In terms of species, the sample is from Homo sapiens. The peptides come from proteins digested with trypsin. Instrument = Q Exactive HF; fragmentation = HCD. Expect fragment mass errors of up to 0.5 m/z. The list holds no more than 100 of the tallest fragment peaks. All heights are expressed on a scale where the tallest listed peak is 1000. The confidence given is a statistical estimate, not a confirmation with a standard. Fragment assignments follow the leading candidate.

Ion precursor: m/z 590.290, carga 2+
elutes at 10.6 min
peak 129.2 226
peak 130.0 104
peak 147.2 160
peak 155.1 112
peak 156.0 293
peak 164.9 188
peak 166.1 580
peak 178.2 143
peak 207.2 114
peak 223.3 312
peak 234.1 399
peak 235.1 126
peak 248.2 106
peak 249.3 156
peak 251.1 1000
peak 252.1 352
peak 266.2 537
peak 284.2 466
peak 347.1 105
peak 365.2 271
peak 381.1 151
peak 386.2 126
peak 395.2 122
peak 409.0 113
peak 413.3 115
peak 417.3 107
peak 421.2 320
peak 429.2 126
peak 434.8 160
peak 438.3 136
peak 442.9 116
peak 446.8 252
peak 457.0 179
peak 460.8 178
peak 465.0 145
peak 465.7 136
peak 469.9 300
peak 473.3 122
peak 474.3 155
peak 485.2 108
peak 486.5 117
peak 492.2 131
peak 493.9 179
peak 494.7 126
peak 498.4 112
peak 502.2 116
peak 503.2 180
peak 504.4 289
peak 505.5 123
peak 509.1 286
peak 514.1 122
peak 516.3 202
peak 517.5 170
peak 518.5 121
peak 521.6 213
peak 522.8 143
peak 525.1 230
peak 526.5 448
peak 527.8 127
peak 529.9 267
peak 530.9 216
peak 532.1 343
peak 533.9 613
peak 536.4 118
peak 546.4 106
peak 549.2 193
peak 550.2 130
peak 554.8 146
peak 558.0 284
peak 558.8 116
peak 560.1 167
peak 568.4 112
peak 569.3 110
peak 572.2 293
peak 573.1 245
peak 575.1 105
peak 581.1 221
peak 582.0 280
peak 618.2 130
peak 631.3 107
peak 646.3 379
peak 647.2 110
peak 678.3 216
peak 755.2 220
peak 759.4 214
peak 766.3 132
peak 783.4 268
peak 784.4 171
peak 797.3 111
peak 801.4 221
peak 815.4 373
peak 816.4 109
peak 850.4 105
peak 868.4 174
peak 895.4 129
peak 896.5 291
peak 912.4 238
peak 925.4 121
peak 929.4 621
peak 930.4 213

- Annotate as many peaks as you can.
  y1 = 147.2 | y2 = 284.2 | y3 = 421.2 | y4 = 549.2 | y5 = 678.3 | y6 = 815.4 | y7 = 929.4 | y8++ = 533.9 | b2 = 251.1 | b3 = 365.2 | b4 = 502.2 | b5 = 631.3 | b6 = 759.4 | b7 = 896.5 | y2-H2O = 266.2 | y7-NH3 = 912.4 | b3-H2O = 347.1 | b4-NH3 = 485.2 | a2 = 223.3 | y6 M+1 = 816.4 | y7 M+1 = 930.4

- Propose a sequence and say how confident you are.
  IHNHEQHHK (near certain)

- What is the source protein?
  Procollagen-lysine,2-oxoglutarate 5-dioxygenase 1 (PLOD1, Q02809), residues 322 to 330.

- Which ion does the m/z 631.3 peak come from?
  That peak, m/z 631.3, is b5: the first 5 residues (IHNHE), charge 1+.

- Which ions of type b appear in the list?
  b2, b3, b4, b5, b6 and b7.